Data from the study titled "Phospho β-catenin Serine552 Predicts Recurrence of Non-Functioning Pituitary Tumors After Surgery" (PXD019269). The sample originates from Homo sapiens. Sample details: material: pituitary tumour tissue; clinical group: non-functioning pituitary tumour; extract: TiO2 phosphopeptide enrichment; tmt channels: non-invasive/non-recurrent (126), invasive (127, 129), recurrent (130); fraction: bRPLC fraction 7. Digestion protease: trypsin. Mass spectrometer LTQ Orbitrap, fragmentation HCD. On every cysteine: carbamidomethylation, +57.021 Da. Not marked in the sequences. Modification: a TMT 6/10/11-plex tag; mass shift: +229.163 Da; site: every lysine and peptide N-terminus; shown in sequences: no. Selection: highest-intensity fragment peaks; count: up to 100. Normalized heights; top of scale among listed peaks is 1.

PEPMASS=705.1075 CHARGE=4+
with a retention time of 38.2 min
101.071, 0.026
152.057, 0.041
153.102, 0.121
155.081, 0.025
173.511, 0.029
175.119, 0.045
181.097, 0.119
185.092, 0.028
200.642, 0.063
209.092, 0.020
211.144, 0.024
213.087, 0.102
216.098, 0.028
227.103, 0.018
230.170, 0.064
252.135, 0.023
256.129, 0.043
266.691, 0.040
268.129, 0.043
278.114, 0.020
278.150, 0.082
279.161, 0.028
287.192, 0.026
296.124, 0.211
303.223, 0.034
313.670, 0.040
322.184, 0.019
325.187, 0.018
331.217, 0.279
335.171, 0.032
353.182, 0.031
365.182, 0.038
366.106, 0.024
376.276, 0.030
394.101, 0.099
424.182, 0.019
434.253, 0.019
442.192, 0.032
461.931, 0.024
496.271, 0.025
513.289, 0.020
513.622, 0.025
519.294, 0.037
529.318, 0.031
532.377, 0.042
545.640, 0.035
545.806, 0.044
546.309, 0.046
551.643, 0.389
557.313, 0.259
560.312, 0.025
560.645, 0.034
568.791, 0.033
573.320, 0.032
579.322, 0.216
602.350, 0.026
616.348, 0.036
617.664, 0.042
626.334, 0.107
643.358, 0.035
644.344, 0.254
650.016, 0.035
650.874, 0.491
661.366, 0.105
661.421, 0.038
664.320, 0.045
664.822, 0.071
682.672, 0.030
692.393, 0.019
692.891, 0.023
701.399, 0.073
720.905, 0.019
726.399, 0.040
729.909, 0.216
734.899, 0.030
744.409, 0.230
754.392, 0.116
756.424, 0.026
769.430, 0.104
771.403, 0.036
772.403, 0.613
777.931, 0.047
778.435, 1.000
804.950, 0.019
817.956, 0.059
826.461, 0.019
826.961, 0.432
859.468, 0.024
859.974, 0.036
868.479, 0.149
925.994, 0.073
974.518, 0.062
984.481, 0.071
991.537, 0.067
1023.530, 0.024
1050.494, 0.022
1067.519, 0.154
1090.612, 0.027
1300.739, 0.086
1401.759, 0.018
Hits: {"TPESQPDT[+79.9663]PPGTPLVSQDEKR": "very likely, 95%"}
Mods: phosphorylation on T8; Elemental formula: C112[13C]8H196N29[15N]2O44P; Mass error: +0.3 ppm; Backbone bonds with an ion: 16 of 20; From protein: Bifunctional polynucleotide phosphatase/kinase (PNKP, Q96T60); Taxon: Homo sapiens; Precursor neutral mass: 2816.401 Da; Order not fixed by the main ion series: P2-E3, P6-D7, S16-D18
Fragment ions:
ion	m/z
y12^2+	778.435
b5	772.403
y9^2+	650.874
y13^2+	826.961
y13^3+	551.643
b1	331.217
b3	557.313
b4	644.344
a5	744.409
y11^2+	729.909
b8-H3PO4	1067.519
y14-H3PO4^2+	868.479
b5-H2O	754.392
b4-H2O	626.334
y12-H2O^2+	769.430
internal PD	213.087
internal PDT[+79.9663]	394.101
y9	1300.739
y15-H3PO4^2+	925.994
y10^2+	701.399
b7	984.481
y6	991.537
tag ion	230.170
y6-NH3	974.518
y13-H2O^2+	817.956
y7^2+ M+1	546.309
y1	175.119
y7^2+	545.806
internal PGT	256.129
y2	532.377
y2^2+	266.691
y3	661.421
y12^3+	519.294
a4	616.348
a1	303.223
internal PESQ	442.192
internal PPGT	353.182
a3	529.318
y16^3+	682.672
internal SQ	216.098
internal PD-CO	185.092
y7	1090.612
y8^2+	602.350
immonium Q	101.071
y6^2+	496.271
internal PG	155.081
internal PL	211.144
y10-NH3^2+	692.891
internal PPG	252.135
internal PE-H2O	209.092
y9^3+	434.253
y10-H2O^2+	692.393
y11-H2O^2+	720.905
internal PE	227.103